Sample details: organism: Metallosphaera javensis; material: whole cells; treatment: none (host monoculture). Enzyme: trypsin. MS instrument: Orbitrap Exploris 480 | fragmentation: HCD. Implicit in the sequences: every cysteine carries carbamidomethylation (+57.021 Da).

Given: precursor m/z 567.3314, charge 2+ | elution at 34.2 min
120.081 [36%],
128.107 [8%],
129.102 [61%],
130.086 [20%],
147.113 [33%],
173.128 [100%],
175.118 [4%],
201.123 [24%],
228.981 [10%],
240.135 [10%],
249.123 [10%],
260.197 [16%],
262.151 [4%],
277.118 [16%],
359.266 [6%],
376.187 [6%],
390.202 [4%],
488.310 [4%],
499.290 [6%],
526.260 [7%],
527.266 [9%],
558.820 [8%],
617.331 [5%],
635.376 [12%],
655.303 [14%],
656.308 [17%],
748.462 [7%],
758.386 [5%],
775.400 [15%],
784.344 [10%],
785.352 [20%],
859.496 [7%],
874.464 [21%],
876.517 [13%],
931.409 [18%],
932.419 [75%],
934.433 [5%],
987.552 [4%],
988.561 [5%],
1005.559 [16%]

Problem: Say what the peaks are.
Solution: 147.113 y1, 260.197 y2, 359.266 y3, 488.310 y4, 635.376 y5, 748.462 y6, 876.517 y7, 1005.559 y8, 499.290 b4, 775.400 b6, 874.464 b7, 987.552 b8, 129.102 y1-18, 130.086 y1-17, 859.496 y7-17, 240.135 b2-18, 558.820 precursor-17^2, 376.187 int FEV, 390.202 int LFE, 120.081 F immonium, 988.561 b8+i

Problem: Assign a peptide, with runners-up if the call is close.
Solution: KEQLFEVIK (prob. 0.99)